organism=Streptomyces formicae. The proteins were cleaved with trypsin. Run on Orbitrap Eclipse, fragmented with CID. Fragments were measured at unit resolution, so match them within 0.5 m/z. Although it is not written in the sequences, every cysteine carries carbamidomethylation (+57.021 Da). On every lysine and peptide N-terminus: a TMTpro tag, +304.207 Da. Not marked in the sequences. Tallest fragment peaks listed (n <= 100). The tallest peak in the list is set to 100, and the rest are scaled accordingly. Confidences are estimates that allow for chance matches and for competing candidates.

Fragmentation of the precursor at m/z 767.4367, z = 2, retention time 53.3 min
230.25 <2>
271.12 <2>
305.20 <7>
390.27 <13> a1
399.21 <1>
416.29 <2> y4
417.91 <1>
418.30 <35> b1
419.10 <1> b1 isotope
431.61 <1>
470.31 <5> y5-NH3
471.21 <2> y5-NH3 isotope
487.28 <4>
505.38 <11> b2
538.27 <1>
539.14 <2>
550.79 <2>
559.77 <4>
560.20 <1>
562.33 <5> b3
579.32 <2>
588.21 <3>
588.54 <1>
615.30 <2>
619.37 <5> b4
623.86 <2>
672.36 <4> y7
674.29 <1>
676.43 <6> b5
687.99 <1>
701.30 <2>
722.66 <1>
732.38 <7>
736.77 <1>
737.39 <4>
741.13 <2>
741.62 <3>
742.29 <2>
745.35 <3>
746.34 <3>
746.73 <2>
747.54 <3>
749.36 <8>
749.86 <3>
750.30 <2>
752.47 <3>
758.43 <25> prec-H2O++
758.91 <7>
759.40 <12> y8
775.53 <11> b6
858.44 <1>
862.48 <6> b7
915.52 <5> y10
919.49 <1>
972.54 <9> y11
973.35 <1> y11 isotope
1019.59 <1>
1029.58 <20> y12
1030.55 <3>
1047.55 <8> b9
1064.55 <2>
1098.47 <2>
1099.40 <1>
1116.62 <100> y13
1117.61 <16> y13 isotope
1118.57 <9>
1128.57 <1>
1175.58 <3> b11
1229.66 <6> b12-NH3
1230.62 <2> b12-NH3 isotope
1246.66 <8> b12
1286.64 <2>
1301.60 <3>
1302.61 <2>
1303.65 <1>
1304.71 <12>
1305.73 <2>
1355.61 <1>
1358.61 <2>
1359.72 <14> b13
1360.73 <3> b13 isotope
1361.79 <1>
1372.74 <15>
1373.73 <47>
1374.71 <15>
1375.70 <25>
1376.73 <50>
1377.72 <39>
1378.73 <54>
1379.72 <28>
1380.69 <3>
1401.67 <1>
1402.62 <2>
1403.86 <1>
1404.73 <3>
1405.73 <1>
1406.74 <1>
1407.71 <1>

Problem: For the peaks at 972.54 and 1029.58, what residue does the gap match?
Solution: Observed 57.04, residue mass 57.02, matched to glycine (G).

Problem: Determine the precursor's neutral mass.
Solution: 1532.859 Da, calculated as (m/z − 1.00728) × 2.

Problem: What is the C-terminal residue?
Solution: R, arginine.

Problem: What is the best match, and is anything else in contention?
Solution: ISGGGVSGQAGALR (confidence 0.99)

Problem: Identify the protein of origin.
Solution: Small ribosomal subunit protein uS9 (rpsI, A0A291QEA9), residues 109 to 122.

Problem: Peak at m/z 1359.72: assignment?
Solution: The peak at m/z 1359.72 is the ion b13, which here means the first 13 residues (ISGGGVSGQAGAL), charge 1+.